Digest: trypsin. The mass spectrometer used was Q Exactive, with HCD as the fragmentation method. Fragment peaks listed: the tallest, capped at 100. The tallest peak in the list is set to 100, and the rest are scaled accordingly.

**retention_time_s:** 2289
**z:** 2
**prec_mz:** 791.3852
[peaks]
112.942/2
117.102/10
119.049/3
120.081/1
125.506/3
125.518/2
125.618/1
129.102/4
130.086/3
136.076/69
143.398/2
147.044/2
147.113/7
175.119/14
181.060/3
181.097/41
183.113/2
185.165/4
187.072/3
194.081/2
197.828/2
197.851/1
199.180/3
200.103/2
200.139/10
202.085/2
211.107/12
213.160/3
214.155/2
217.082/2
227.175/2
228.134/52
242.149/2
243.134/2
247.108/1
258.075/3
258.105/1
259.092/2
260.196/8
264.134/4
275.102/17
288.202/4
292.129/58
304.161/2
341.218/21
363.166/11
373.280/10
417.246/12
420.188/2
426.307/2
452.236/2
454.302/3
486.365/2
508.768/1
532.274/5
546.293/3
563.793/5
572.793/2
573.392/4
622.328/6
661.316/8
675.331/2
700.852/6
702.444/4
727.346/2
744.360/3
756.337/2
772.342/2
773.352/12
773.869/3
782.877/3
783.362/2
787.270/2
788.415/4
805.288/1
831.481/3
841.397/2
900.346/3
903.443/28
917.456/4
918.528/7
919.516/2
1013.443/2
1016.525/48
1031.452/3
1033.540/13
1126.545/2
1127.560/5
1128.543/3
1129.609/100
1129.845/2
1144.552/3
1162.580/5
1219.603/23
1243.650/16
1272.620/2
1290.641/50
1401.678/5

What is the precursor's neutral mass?
Subtract 1.00728 from the m/z and multiply the result by 2: 1580.756 Da.

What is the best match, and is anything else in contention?
1) YQAGEDSEESILLK: high, 99%

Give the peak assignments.
136.076,imm. Y
292.129,b2
1290.641,y12
1219.603,y11
275.102,b2-NH3
1033.540,y9
363.166,b3
373.280,y3
260.196,y2
147.113,y1
700.852,y13-H2O++
1401.678,y13-NH3
1162.580,y10
573.392,y5
702.444,y6
129.102,y1-H2O
264.134,a2
199.180,int(IL-CO)
130.086,y1-NH3
782.877,precursor-NH3++
187.072,int(GE)
831.481,y7
486.365,y4
200.103,int(QA)
1272.620,y12-H2O
227.175,int(IL)
217.082,int(SE)
259.092,int(EE)
420.188,b4
572.793,y10-H2O++

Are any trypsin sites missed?
None were missed.

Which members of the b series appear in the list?
b2, b3 and b4.

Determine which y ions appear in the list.
y1, y2, y3, y4, y5, y6, y7, y9, y10, y11 and y12.